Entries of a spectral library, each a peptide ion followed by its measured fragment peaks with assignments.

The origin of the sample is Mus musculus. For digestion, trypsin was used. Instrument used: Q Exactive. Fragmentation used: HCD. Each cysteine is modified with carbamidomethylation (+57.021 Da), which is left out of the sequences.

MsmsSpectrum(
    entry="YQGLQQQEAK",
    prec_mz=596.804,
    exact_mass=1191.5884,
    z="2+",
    mzs=np.array([83.0606, 84.0448, 84.0811, 86.0969, 92.1628, 92.1692, 101.0713, 101.1075, 102.0553, 110.0717, 115.0871, 120.0814, 129.0658, 129.1026, 130.0867, 136.0760, 138.0664, 147.1132, 155.0933, 157.0981, 175.1190, 181.0610, 181.0976, 200.1402, 215.1391, 218.1504, 221.1046, 226.1180, 234.1452, 237.1248, 240.0978, 240.1348, 248.1135, 249.0983, 258.0759, 258.1451, 264.1335, 266.1256, 275.1030, 280.2166, 292.1292, 299.1708, 329.1830, 332.1917, 347.1926, 349.1505, 357.0664, 434.2386, 445.2055, 475.2536, 492.6957, 506.2700, 518.2490, 520.2540, 521.2605, 523.8608, 527.2641, 545.2736, 546.2715, 548.2742, 554.7806, 555.2791, 559.2440, 562.7875, 563.2881, 563.7928, 571.2784, 578.2790, 578.7679, 579.7853, 586.2789, 586.7819, 587.2913, 587.7621, 588.2811, 601.6699, 603.3151, 644.3043, 650.2792, 708.8297, 718.3229, 719.2852, 731.3643, 834.4235, 844.4480, 860.4470, 861.4462, 893.3892, 901.4772, 916.4048, 924.4507, 925.4561, 926.4384, 948.4435, 949.4432, 988.5131, 1012.4921, 1036.4734, 1053.5132, 1054.5067]),
    intensities=np.array([3, 16, 42, 27, 4, 15, 19, 4, 5, 100, 3, 5, 4, 71, 19, 98, 4, 35, 22, 4, 11, 3, 47, 7, 5, 13, 3, 5, 4, 5, 5, 6, 7, 15, 3, 4, 5, 26, 11, 3, 26, 4, 6, 7, 5, 10, 5, 6, 4, 5, 3, 5, 5, 4, 6, 4, 4, 4, 4, 5, 3, 6, 10, 8, 10, 17, 3, 11, 6, 7, 4, 6, 4, 4, 10, 5, 5, 4, 4, 5, 6, 6, 10, 4, 4, 7, 10, 4, 49, 5, 6, 20, 9, 6, 10, 5, 6, 6, 5, 6]),
    label=["", "imm(E-H2O)", "imm(K-NH3)", "imm(L/I)", "", "", "imm(Q)", "imm(K)", "imm(E)", "", "", "", "", "y(1)-H2O", "y(1)-NH3", "imm(Y)", "", "y(1)", "", "", "", "", "", "y(2)-H2O", "", "y(2)", "", "", "", "", "", "", "", "", "", "", "a(2)", "", "b(2)-NH3", "", "b(2)", "internal QGL", "y(3)-H2O", "", "y(3)", "b(3)", "", "", "b(4)-NH3", "y(4)", "", "y(9)-H2O(2+)", "", "", "", "", "", "", "", "", "", "", "", "", "", "", "", "", "", "", "y(5)-NH3", "", "", "", "p-NH3(2+)", "", "y(5)", "", "", "", "", "", "y(6)", "", "y(7)", "", "", "", "y(8)", "", "", "", "", "", "", "", "", "", "", ""]
)
Posterior probability: 0.99

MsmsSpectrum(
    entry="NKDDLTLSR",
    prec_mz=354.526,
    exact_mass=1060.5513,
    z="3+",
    mzs=np.array([74.0605, 84.0449, 84.0811, 86.0968, 87.0557, 88.0397, 91.0581, 92.1663, 101.0714, 102.0554, 104.0533, 110.0716, 112.0874, 115.0870, 116.0710, 120.0810, 129.1025, 130.0622, 130.0865, 132.0805, 133.0430, 136.0758, 139.0867, 141.1021, 143.1180, 147.1129, 155.1181, 156.0769, 157.1341, 158.0925, 159.0917, 169.1338, 170.0603, 173.1287, 175.1192, 183.1131, 184.1084, 185.1289, 187.1443, 188.1219, 198.1246, 199.1077, 199.1809, 201.1240, 204.1342, 209.0922, 215.1388, 217.1369, 226.1186, 229.6402, 231.0619, 232.1408, 235.1189, 237.1048, 238.6454, 243.1452, 245.1246, 249.1602, 254.1136, 261.1561, 262.1516, 271.1345, 279.6479, 285.0102, 304.8302, 313.8353, 338.1830, 340.2002, 342.8462, 347.1542, 348.5215, 357.2258, 358.1724, 358.2122, 359.1608, 369.1426, 374.2423, 375.2360, 432.2582, 432.7437, 438.1625, 453.2101, 454.2328, 456.1731, 458.2717, 470.2473, 472.2457, 473.1991, 476.2838, 482.2241, 505.2808, 506.2852, 524.2498, 539.3300, 569.2617, 571.3572, 586.2846, 593.3054, 669.3224, 686.3844]),
    intensities=np.array([42, 4, 30, 100, 7, 13, 3, 2, 4, 1, 1, 6, 3, 2, 3, 20, 16, 3, 3, 2, 2, 7, 1, 3, 2, 6, 1, 2, 2, 7, 7, 1, 10, 33, 25, 2, 2, 1, 12, 4, 2, 1, 1, 11, 2, 5, 3, 2, 6, 3, 2, 2, 1, 2, 3, 6, 9, 2, 2, 8, 39, 3, 2, 3, 1, 2, 10, 1, 3, 2, 3, 3, 3, 2, 2, 4, 2, 46, 3, 6, 2, 2, 2, 3, 2, 3, 1, 20, 22, 3, 7, 12, 5, 1, 1, 1, 6, 1, 2, 1]),
    label=["imm(T)", "", "imm(K-NH3)", "imm(L/I)", "a(1)", "imm(D)", "", "", "", "", "", "", "imm(R-NH3)", "", "", "", "", "", "", "", "", "", "", "", "", "", "", "", "", "y(1)-NH3", "", "", "", "internal LS-CO", "y(1)", "internal LS-H2O", "", "", "internal LT-CO", "y(3)(2+)", "", "", "", "internal LS", "", "", "internal LT", "", "b(2)-NH3", "y(4)-H2O(2+)", "internal DD", "", "", "b(4)(2+)", "y(4)(2+)", "b(2)", "y(2)-NH3", "", "", "", "y(2)", "", "", "", "", "", "", "", "", "", "p-H2O(3+)", "y(3)-H2O", "b(3)", "y(3)-NH3", "", "", "", "y(3)", "", "", "", "", "", "b(4)-NH3", "y(4)-H2O", "", "", "b(4)", "y(4)", "", "", "", "", "", "b(5)-NH3", "y(5)-H2O", "b(5)", "", "b(6)-H2O", "y(6)-H2O"]
)
Posterior probability: 0.99

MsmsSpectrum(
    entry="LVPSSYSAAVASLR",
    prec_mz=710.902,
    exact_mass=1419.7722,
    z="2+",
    mzs=np.array([98.8997, 101.0714, 102.0552, 110.0717, 115.0869, 116.0710, 120.0810, 128.9225, 129.1026, 130.0865, 132.4812, 136.0759, 143.0819, 143.1181, 147.1131, 157.0976, 163.0720, 167.0817, 171.1130, 173.0920, 173.1282, 175.1195, 185.0923, 185.1655, 187.1459, 200.1395, 201.1236, 202.0822, 213.1603, 215.1387, 219.1117, 228.1354, 229.1210, 230.0782, 235.1452, 244.1635, 254.1143, 257.1248, 261.1595, 266.0805, 272.1249, 287.1769, 296.8131, 297.1566, 312.4542, 313.1919, 315.1642, 325.1874, 326.1471, 332.1976, 344.1564, 365.2052, 375.2401, 377.1459, 389.1834, 398.2439, 407.1940, 412.2204, 417.1773, 435.1871, 439.2315, 446.2728, 456.2867, 483.2944, 488.2493, 503.7679, 516.2861, 522.2212, 541.3405, 545.3421, 568.3513, 587.3153, 595.8105, 604.8174, 609.3229, 615.3416, 616.3831, 626.3941, 630.3225, 649.5446, 674.3568, 678.3699, 687.4146, 771.3771, 774.4465, 816.4319, 927.4495, 937.5085, 964.4647, 1009.2011, 1024.5472, 1026.5353, 1043.5336, 1049.5618, 1111.5762, 1112.5656, 1208.6329]),
    intensities=np.array([3, 5, 3, 7, 8, 3, 12, 3, 13, 7, 3, 11, 6, 5, 6, 24, 4, 6, 4, 4, 7, 11, 41, 50, 5, 9, 6, 11, 19, 6, 4, 10, 4, 7, 6, 3, 24, 10, 4, 5, 15, 5, 3, 4, 4, 11, 4, 5, 19, 8, 9, 3, 4, 5, 19, 5, 8, 5, 7, 8, 5, 13, 8, 10, 7, 9, 7, 7, 17, 11, 4, 9, 8, 100, 6, 4, 20, 36, 5, 4, 7, 5, 21, 4, 32, 5, 6, 24, 6, 4, 41, 4, 4, 6, 26, 12, 41]),
    label=["", "", "", "", "internal AA-CO", "", "", "", "", "", "", "imm(Y)", "internal AA", "internal AV-CO", "", "internal PS-CO", "", "internal PS-H2O", "internal AV", "", "internal SL-CO", "y(1)", "internal PS", "a(2)", "", "", "internal SL", "", "b(2)", "", "", "", "", "", "", "", "internal PSS-H2O", "", "", "", "internal PSS", "", "", "", "", "", "", "", "", "", "", "", "y(3)", "", "", "", "", "", "", "internal PSSY", "", "y(4)", "", "", "", "y(10)-H2O(2+)", "", "internal PSSYS", "", "y(5)", "", "", "y(12)-H2O(2+)", "y(12)(2+)", "", "", "y(6)", "", "", "", "", "", "y(7)", "", "y(8)", "", "", "y(9)", "", "", "y(10)", "", "", "", "y(11)", "", "y(12)"]
)
Posterior probability: 0.99